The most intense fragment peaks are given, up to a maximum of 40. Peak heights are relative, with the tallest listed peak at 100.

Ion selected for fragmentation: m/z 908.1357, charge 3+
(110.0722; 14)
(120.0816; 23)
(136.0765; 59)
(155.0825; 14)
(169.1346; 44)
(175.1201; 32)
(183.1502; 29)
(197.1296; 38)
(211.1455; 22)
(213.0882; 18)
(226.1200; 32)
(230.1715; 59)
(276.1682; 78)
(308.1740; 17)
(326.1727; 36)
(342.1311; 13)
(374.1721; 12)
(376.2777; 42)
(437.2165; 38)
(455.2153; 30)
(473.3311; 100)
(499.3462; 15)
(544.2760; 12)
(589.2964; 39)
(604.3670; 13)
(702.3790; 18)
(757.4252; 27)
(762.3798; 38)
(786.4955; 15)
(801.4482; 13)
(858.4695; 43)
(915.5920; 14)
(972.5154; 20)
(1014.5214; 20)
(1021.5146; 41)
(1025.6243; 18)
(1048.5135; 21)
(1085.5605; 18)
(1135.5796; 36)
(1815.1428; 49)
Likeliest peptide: (+229.16)-GFAVAGC(+57.02)EPDEM(+15.99)GIGPVFAVPK(+229.16) [uncertain]
Neutral mass: 2721.385 Da
Interpreted peaks: 120.0816 imm. F, 230.1715 tag ion, 376.2777 y(1), 473.3311 y(2), 604.3670 b(4), 1021.5146 b(8)

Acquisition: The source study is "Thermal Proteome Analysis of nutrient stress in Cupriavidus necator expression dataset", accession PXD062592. Derived from Cupriavidus necator H16. Sample conditions: strain: H16; material: cells. Cleavage enzyme: trypsin. For these measurements the instrument was Q Exactive. These are deconvoluted peaks, so an ion of higher charge, the precursor included, can appear at its 1+ m/z.